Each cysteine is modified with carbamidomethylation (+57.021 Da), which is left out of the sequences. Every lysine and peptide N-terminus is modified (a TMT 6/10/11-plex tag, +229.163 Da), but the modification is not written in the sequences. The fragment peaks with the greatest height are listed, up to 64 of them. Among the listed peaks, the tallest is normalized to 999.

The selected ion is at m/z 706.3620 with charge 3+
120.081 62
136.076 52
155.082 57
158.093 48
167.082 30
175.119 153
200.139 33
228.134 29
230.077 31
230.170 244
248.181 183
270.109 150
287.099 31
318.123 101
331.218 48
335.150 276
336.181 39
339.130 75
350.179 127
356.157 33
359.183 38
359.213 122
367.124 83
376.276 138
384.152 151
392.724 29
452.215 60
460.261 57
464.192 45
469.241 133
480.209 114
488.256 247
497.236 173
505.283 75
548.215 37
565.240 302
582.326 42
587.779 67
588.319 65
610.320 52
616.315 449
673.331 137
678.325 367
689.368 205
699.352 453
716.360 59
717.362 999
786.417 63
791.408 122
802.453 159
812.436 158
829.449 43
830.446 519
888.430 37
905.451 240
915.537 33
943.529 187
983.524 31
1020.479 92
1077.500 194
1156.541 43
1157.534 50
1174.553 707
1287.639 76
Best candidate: EEQTILPGDNLITECR
Confidence in the match: 99%
Calculated mass: 2116.0673 Da | Mass error: -1.5 ppm | Matched intensity: 82% | Bond coverage: 15 of 15 | Precursor neutral mass: 2116.064 Da
Labelled peaks:
175.119: y1
335.150: y2
464.192: y3
565.240: y4
678.325: y5
791.408: y6
905.451: y7
1020.479: y8
1077.500: y9
1174.553: y10
587.779: y10^2+
1287.639: y11
359.213: b1
488.256: b2
616.315: b3
717.362: b4
830.446: b5
943.529: b6
158.093: y1-NH3
318.123: y2-NH3
548.215: y4-NH3
888.430: y7-NH3
1156.541: y10-H2O
1157.534: y10-NH3
699.352: b4-H2O
812.436: b5-H2O
331.218: a1
460.261: a2
588.319: a3
689.368: a4
802.453: a5
915.537: a6
155.082: int. PG
200.139: int. NL-CO
228.134: int. NL
230.077: int. DN
270.109: int. PGD
287.099: int. GDN
384.152: int. PGDN
497.236: int. PGDNL
610.320: int. PGDNLI
230.170: intact tag

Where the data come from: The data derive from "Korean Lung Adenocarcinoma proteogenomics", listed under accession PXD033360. Organism of origin: Homo sapiens. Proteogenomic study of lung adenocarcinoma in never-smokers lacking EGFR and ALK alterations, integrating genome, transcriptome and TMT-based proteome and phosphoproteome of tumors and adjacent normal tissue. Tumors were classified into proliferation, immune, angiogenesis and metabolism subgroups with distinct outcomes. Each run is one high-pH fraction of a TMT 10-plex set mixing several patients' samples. Conditions of this sample: material: lung tissue; clinical group: never-smoker lung adenocarcinoma without EGFR or ALK alteration; extract: tryptic peptides, high-pH reversed-phase fraction, global proteome; fraction: 12. Proteins were proteolysed with trypsin. MS/MS on Q Exactive, fragmentation by HCD.